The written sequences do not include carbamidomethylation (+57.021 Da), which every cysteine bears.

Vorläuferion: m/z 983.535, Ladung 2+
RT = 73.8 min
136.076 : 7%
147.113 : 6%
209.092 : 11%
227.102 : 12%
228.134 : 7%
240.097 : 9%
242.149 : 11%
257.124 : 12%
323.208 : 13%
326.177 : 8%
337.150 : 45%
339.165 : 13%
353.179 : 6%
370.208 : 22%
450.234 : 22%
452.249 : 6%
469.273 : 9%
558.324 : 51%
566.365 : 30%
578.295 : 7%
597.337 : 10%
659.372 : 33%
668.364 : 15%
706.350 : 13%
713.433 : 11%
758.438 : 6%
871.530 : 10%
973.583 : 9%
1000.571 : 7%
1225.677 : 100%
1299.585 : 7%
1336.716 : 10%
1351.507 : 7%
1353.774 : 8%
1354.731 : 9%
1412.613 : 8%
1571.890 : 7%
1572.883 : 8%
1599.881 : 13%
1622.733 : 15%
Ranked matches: {"QVQLQQSGPELVTPGASVK": 0.75}
Measured neutral mass: 1965.055 Da
Assignments:
136.076 : 7% "unassigned"
147.113 : 6% "y1"
209.092 : 11% "unassigned"
227.102 : 12% "unassigned"
228.134 : 7% "b2"
240.097 : 9% "unassigned"
242.149 : 11% "unassigned"
257.124 : 12% "unassigned"
323.208 : 13% "unassigned"
326.177 : 8% "unassigned"
337.150 : 45% "unassigned"
339.165 : 13% "b3-NH3"
353.179 : 6% "unassigned"
370.208 : 22% "internal QLQ"
450.234 : 22% "unassigned"
452.249 : 6% "b4-NH3"
469.273 : 9% "b4"
558.324 : 51% "y6"
566.365 : 30% "unassigned"
578.295 : 7% "unassigned"
597.337 : 10% "b5"
659.372 : 33% "y7"
668.364 : 15% "unassigned"
706.350 : 13% "unassigned"
713.433 : 11% "unassigned"
758.438 : 6% "y8"
871.530 : 10% "y9"
973.583 : 9% "unassigned"
1000.571 : 7% "y10"
1225.677 : 100% "unassigned"
1299.585 : 7% "unassigned"
1336.716 : 10% "unassigned"
1351.507 : 7% "unassigned"
1353.774 : 8% "unassigned"
1354.731 : 9% "unassigned"
1412.613 : 8% "unassigned"
1571.890 : 7% "unassigned"
1572.883 : 8% "unassigned"
1599.881 : 13% "unassigned"
1622.733 : 15% "unassigned"

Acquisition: The sample derives from Mus musculus. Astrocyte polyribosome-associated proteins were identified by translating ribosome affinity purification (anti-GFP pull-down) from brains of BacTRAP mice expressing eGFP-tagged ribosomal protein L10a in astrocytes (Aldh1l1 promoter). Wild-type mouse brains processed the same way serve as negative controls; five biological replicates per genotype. Digestion protease: trypsin. Acquired on Q Exactive HF with HCD.